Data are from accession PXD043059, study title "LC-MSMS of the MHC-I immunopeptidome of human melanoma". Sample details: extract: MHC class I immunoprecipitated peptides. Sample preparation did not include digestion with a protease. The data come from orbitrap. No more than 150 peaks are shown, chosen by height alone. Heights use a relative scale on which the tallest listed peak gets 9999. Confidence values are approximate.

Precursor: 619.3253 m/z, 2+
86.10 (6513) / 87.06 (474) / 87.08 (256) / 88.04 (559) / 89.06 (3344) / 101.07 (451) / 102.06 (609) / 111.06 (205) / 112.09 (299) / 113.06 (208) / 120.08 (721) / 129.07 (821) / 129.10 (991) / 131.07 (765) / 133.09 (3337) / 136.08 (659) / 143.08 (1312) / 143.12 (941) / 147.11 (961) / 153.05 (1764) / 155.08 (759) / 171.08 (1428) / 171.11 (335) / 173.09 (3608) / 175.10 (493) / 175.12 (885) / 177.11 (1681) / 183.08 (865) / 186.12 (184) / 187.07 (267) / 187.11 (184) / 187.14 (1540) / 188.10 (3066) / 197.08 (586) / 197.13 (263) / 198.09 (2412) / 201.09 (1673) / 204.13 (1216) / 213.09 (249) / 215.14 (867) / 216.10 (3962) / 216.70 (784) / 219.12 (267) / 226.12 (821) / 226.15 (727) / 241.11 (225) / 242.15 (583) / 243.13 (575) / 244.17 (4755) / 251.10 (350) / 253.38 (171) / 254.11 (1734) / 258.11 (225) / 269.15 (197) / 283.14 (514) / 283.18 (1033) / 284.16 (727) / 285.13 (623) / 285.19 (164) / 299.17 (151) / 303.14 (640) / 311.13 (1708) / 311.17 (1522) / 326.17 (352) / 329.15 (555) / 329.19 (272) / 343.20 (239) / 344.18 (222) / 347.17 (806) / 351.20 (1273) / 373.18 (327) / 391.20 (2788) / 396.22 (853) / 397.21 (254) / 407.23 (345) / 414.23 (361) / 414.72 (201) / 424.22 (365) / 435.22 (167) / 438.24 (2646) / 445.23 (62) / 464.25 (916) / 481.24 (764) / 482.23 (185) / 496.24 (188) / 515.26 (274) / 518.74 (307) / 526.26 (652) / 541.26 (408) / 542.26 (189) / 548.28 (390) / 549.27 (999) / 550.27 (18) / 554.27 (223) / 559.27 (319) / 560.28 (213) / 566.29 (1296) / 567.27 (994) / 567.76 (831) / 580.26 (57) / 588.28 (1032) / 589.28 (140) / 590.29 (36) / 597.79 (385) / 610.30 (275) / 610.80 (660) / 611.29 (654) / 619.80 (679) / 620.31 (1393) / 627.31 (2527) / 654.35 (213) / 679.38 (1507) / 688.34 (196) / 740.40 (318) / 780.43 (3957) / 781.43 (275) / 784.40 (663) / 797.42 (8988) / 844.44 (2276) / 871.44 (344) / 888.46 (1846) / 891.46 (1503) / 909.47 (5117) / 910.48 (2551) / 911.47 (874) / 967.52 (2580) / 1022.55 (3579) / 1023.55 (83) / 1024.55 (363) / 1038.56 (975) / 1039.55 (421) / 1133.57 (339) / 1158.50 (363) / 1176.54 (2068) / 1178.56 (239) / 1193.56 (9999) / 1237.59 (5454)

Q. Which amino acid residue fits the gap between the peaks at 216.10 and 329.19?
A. Spacing 113.09 -> leucine or isoleucine (L/I), residue mass 113.08.

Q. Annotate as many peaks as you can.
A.
147.11,y1 +K
204.13,y2 +G
351.20,y3 +F
438.24,y4 +S
566.29,y5 +Q
679.38,y6 +L
780.43,y7 +T
909.47,y8 +E
1022.55,y9 +I
216.10,b2 +NT
329.19,b3 +I
559.27,b5 +ET
129.10,y1-18
186.12,y2-18
187.11,y2-17
548.28,y5-18
549.27,y5-17
891.46,y8-18
198.09,b2-18
311.17,b3-18
541.26,b5-18
654.35,b6-18
87.06,a1
188.10,a2
326.17,internal TIE-18
343.20,internal TLQ
344.18,internal TIE
86.10,imm(L/I)
101.07,imm(Q)
102.06,imm(E)
120.08,imm(F)
542.26,b5-18 13C
550.27,y5-17 13C
560.28,b5 13C
781.43,y7 13C
1023.55,y9 13C

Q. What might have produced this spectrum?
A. NTIETLQSFGK - confident, 99%